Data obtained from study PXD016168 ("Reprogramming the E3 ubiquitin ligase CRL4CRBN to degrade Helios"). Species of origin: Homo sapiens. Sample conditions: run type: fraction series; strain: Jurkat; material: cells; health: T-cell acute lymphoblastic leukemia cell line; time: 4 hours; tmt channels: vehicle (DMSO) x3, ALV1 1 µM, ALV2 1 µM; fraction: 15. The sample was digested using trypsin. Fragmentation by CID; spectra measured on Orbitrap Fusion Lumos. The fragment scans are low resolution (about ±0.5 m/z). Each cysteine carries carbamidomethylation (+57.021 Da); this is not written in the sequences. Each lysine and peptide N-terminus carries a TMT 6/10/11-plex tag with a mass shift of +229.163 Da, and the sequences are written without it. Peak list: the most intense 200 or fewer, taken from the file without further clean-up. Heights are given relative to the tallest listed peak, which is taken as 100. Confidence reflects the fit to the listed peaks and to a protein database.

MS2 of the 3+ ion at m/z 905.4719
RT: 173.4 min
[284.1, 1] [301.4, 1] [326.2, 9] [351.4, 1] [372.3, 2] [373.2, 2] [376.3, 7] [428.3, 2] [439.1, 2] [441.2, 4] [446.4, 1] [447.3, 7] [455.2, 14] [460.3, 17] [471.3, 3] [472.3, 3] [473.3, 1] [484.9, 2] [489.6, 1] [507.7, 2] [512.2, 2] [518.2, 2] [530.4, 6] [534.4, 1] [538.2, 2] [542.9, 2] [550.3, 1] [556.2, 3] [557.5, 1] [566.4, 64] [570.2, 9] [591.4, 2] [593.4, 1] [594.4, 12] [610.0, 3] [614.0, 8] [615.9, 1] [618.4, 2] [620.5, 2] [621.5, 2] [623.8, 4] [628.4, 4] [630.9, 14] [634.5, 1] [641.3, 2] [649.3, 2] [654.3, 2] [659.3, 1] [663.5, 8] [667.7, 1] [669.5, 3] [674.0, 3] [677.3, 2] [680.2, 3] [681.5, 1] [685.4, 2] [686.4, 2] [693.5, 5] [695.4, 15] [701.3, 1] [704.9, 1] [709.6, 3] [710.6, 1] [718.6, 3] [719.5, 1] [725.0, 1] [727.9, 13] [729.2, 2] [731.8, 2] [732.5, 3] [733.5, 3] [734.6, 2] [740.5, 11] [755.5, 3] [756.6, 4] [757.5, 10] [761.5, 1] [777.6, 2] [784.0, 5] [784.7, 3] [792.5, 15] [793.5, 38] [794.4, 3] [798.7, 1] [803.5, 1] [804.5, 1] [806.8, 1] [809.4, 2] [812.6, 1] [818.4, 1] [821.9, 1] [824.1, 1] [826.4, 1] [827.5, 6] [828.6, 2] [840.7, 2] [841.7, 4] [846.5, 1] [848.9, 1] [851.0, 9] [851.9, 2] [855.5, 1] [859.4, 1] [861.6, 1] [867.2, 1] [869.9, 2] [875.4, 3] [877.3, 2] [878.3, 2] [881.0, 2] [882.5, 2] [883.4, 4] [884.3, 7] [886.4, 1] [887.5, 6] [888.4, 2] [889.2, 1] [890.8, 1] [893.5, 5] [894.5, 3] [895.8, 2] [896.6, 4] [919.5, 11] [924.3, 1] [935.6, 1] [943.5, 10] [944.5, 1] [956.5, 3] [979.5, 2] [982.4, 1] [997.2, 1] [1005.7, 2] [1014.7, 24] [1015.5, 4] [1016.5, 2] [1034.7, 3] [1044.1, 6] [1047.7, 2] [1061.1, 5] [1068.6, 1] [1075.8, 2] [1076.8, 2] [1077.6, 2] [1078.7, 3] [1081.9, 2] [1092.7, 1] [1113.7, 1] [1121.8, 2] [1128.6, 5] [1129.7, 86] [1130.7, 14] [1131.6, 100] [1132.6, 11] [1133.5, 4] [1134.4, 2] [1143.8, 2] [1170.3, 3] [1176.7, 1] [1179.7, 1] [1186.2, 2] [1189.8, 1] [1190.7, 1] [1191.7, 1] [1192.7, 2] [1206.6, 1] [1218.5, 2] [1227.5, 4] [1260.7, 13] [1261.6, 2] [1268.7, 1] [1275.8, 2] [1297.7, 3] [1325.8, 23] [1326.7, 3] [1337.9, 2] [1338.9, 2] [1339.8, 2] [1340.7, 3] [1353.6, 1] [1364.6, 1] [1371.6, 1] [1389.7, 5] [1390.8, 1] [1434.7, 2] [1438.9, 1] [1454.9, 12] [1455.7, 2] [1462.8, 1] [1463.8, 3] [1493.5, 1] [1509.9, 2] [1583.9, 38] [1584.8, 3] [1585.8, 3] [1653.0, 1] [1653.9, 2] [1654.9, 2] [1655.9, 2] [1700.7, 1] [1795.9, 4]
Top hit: VVTVEWADPVEEPDPEVM[Oxidation]AK
Confidence: 0.99
Elemental formula: C116[13C]8H194N24[15N]2O39S
Precursor mass error: +0.5 ppm
Intensity explained: 64%
Bond coverage: 15 of 19
Species: Homo sapiens
Measured neutral mass: 2713.394 Da
Peptide ends: one end was not made by the enzyme
Residues whose order the peaks leave open: V1-V4, P15-E16
Annotation: 376.3 (y(1)), 447.3 (y(2)), 460.3 (y(6)++), 566.4 (y(8)++), 594.4 (y(3)), 614.0 (b(9)++), 628.4 (b(4)), 630.9 (y(9)++), 663.5 (b(10)++), 693.5 (y(4)), 695.4 (y(10)++), 727.9 (b(11)++), 740.5 (b(5)-NH3), 757.5 (b(5)), 792.5 (b(12)++), 793.5 (y(12)++), 851.0 (y(13)++), 919.5 (y(6)), 943.5 (b(6)), 944.5 (b(6) isotope), 1014.7 (b(7)), 1015.5 (b(7) isotope), 1034.7 (y(7)), 1044.1 (y(16)++), 1061.1 (b(17)++), 1129.7 (b(8)), 1130.7 (b(8) isotope), 1131.6 (y(8)), 1132.6 (y(8) isotope), 1170.3 (b(19)++), 1260.7 (y(9)), 1261.6 (y(9) isotope), 1325.8 (b(10)), 1326.7 (b(10) isotope), 1389.7 (y(10)), 1390.8 (y(10) isotope), 1454.9 (b(11)), 1455.7 (b(11) isotope), 1583.9 (b(12)), 1584.8 (b(12) isotope), 1795.9 (b(14))